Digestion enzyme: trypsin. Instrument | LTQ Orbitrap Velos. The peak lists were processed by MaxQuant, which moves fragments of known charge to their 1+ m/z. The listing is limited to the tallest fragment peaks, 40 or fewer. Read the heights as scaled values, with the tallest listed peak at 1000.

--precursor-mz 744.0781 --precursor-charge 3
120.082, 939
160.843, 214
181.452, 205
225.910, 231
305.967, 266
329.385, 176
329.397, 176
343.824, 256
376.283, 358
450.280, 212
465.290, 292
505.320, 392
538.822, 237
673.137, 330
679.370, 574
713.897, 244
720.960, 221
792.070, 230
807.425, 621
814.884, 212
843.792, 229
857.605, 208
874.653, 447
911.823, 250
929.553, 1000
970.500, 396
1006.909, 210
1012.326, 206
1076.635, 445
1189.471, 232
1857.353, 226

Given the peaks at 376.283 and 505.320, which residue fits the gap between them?
Gap: 129.037 | Match: glutamate (E) | Residue mass: 129.043

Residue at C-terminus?
That is lysine (K).

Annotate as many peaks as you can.
376.283 [y1 +K(tmt)] | 505.320 [y2 +E] | 679.370 [y3 +C(pam)] | 807.425 [y4 +Q] | 970.500 [y5 +Y] | 929.553 [b7] | 1076.635 [b8 +F] | 120.082 [imm. F]

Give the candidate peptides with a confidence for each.
(tmt)-LALTTAEFLAYQC(pam)EK(tmt) (99%)